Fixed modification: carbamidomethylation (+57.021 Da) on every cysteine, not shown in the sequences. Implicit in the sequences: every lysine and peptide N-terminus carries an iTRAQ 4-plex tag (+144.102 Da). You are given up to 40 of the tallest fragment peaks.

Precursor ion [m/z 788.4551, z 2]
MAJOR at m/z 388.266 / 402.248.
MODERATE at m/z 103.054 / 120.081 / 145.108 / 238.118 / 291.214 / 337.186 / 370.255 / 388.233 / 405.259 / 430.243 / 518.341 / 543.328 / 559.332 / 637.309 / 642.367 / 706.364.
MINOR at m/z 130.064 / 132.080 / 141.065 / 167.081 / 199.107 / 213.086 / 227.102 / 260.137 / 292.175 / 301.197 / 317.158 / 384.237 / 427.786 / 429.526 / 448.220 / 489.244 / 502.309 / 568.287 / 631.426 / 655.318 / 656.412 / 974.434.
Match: DGIILCELINK
Reliability: 99%
Modifications: only the fixed ones
Elemental formula: C64[13C]6H122N16[15N]2O20S
Precursor error: +0.7 ppm
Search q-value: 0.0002
Species: Homo sapiens
Neutral mass: 1574.896 Da
What each peak is: tag ion 145.108, b1 260.137, y1 291.214, b2 317.158, y2-NH3 388.233, a3 402.248, y2 405.259, b3 430.243, y3 518.341, b4 543.328, y4 631.426, b5 656.412

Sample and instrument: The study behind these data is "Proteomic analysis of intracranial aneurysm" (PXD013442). Sampled organism(s): Homo sapiens. The sample: material: brain vessel tissue; groups in itraq mix: control and three intracranial aneurysm subgroups (pooled). Digested with trypsin. Precursors were fragmented using HCD; instrument: LTQ Orbitrap.